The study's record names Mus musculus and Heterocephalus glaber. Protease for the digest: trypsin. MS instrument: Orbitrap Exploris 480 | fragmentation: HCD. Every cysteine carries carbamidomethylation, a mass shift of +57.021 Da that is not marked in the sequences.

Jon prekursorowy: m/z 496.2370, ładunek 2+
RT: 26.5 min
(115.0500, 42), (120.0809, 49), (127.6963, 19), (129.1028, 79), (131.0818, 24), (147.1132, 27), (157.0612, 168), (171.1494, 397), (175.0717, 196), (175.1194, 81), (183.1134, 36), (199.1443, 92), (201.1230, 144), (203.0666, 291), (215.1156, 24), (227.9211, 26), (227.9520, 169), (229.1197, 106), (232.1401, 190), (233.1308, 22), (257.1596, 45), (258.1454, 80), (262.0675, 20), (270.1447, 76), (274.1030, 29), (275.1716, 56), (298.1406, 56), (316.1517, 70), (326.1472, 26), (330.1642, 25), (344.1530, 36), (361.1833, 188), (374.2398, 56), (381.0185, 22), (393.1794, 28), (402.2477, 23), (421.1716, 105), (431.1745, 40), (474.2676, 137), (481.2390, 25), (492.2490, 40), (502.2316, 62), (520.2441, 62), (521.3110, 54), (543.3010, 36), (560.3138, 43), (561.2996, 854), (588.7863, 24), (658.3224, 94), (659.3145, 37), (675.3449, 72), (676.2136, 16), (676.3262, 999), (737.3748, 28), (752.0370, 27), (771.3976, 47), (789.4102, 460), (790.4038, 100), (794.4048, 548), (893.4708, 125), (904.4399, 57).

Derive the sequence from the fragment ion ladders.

The uncharged mass of the precursor at m/z 496.2370 (2+) is 990.459 Da.

For the y series, read from the C-terminus and start from water plus a proton (19.018):
y1 175.1194: +156.1016 = R
y2 232.1401: +57.0207 = G
y3 361.1833: +129.0432 = a gap consistent with E
y4 474.2676: +113.0843 = L/I
y5 561.2996: +87.0320 = S
y6 676.3262: +115.0266 = D
y7 789.4102: +113.0840 = L/I
y8 904.4399: +115.0297 = D
MH+ - last y ion: 87.03 = S

Start at 1.007 (a proton) and follow the b series from the N-terminus:
b2 203.0666: +202.0593 = possibly A + M, or D + S (order not shown)
b3 316.1517: +113.0851 = L/I
b4 431.1745: +115.0228 = D

From these steps alone: SDLDSL(129.0432 Da)GR. L = Leu or Ile.

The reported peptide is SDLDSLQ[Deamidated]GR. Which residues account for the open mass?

- Q[Deamidated]: calculated 129.043, observed 129.0432
Total: 990.462 Da calculated, 990.459 Da from the precursor.

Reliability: near certain, 99%
Peak labels: 175.1194 [y1], 232.1401 [y2], 361.1833 [y3], 474.2676 [y4], 561.2996 [y5], 676.3262 [y6], 789.4102 [y7], 904.4399 [y8], 203.0666 [b2], 316.1517 [b3], 431.1745 [b4], 215.1156 [y2-NH3], 344.1530 [y3-NH3], 658.3224 [y6-H2O], 771.3976 [y7-H2O], 298.1406 [b3-H2O], 175.0717 [a2], 183.1134 [int SL-H2O], 201.1230 [int SL], 229.1197 [int DL], 330.1642 [int SLQ[Deamidated]]